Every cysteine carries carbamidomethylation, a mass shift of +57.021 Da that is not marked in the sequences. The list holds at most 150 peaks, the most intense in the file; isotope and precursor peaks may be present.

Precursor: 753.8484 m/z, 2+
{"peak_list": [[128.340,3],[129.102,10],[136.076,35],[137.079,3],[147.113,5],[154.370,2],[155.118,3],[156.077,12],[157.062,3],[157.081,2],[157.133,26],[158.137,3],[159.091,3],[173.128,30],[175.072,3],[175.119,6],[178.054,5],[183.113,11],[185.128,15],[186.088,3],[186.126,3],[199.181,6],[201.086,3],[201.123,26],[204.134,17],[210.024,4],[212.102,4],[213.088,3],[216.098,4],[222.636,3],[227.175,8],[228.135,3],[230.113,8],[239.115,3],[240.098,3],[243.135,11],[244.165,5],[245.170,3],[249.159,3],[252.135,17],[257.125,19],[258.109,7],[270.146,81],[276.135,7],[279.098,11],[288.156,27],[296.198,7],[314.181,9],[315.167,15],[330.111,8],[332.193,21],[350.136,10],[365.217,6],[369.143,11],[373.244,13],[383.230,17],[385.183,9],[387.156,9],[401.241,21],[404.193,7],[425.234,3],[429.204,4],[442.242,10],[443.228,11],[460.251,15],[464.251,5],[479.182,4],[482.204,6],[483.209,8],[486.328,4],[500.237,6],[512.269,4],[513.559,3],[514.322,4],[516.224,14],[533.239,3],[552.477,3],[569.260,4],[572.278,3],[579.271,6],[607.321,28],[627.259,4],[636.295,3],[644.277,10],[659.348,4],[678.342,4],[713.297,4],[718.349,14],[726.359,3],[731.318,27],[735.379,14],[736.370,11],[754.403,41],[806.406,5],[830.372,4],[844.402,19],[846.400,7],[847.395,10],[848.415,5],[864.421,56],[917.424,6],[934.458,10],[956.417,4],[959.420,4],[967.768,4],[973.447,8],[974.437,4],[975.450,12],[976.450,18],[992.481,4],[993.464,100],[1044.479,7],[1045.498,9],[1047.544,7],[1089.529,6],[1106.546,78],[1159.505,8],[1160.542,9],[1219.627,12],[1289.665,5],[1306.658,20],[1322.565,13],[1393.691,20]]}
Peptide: ALYDAELSQMQTH
Probability: 0.99
Modified residues: none; Precursor mass error: +0.1 ppm; Share of listed intensity explained: 18%; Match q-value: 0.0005; Precursor neutral mass: 1505.682 Da; Peptide ends: one end was not made by the enzyme; Order taken from the database: A1-L2
Fragment annotation: 136.076 Y immonium, 137.079 Y immonium 13C, 156.077 y1, 157.081 y1 13C, 157.133 a2, 158.137 a2 13C, 185.128 b2, 239.115 y2-H2O, 257.125 y2, 385.183 y3, 516.224 y4, 627.259 y5-NH3, 644.277 y5, 713.297 y6-H2O, 731.318 y6, 844.402 y7, 956.417 y8-NH3, 973.447 y8, 974.437 b9-NH3, 1044.479 y9, 1159.505 y10, 1322.565 y11

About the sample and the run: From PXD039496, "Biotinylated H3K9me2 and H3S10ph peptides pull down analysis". Species sampled: Mus musculus. Sample details: strain: EGFP-SSC cell line; material: spermatogonial stem cell lysate; treatment: H3S10ph peptide bait; time: 48 h differentiation co-culture; extract: biotin-streptavidin peptide pull-down, on-bead digest. Digestion protease: trypsin. Tandem mass spectra were obtained on Orbitrap Fusion Lumos. Note that fragments of known charge are reported as if singly charged.